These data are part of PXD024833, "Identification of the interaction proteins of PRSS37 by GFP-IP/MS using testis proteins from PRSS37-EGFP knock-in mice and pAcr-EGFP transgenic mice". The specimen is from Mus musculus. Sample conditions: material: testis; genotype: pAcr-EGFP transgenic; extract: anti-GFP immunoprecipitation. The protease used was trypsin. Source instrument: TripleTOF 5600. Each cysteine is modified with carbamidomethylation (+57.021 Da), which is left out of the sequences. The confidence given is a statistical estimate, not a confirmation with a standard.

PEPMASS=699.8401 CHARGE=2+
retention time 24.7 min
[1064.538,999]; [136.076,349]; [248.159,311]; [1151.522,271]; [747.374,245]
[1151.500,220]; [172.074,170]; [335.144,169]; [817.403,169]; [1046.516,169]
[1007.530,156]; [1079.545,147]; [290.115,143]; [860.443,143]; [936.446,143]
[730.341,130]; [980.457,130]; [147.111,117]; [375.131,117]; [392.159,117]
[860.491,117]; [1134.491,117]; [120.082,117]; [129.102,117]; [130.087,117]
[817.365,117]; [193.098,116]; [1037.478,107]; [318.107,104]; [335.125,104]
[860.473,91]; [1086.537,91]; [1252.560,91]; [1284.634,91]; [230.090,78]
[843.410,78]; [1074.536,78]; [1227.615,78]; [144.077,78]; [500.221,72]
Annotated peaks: [(120.082, "imm(F)"), (129.102, "y1-H2O"), (130.087, "y1-NH3"), (136.076, "imm(Y)"), (144.077, "a2"), (147.111, "y1"), (172.074, "b2"), (248.159, "y2"), (318.107, "b3-NH3"), (375.131, "b4-NH3"), (392.159, "b4"), (500.221, "int NRND"), (730.341, "y6-NH3"), (747.374, "y6"), (860.473, "y7"), (1007.530, "y8"), (1064.538, "y9"), (1134.491, "b10-NH3"), (1151.522, "b10"), (1227.615, "y10"), (1252.560, "b11"), (1284.634, "y11")]
Rank 1: NGYGFINRNDTK
Probability: 0.99
Mods: none
Elemental formula: C60H91N19O20
Monoisotopic mass: 1397.6688 Da
Mass error: -2.2 ppm
Matched intensity: 64%
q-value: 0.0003
Measured neutral mass: 1397.666 Da